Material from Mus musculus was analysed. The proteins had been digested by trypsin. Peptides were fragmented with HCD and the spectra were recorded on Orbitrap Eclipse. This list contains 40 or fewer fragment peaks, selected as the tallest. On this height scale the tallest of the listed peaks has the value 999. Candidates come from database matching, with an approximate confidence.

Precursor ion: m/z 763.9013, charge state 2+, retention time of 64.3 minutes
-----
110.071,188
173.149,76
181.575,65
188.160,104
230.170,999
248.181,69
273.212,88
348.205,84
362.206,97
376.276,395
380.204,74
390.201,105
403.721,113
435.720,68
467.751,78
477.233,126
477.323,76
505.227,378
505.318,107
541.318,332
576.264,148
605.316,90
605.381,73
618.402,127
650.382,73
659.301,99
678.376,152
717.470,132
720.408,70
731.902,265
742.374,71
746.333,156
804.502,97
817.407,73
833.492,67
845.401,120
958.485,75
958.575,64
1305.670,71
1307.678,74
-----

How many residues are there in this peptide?
Residue count: 9.

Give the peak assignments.
230.170 (tag ion), 362.206 (a(1)), 376.276 (y(1)), 390.201 (b(1)), 477.233 (a(2)), 505.227 (b(2)), 505.318 (y(2)), 576.264 (b(3)), 618.402 (y(3)), 659.301 (b(4)-CH4SO), 717.470 (y(4)), 731.902 (precursor-CH4SO++), 746.333 (b(5)-CH4SO), 804.502 (y(5)), 845.401 (b(6)-CH4SO), 958.485 (b(7)-CH4SO), 958.575 (y(7)-CH4SO)

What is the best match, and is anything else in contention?
(tmt)-C(cam)DAM(ox)SVLEK(tmt)
ID confidence: 0.99

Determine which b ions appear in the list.
b1, b2 and b3.

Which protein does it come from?
Cytoplasmic dynein 1 light intermediate chain 2 (Dync1li2, Q6PDL0), residues 234 to 242.

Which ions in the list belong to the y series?
y1, y2, y3, y4 and y5.

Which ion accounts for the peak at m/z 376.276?
m/z 376.276, ion y(1), the last residue (K), charge 1+.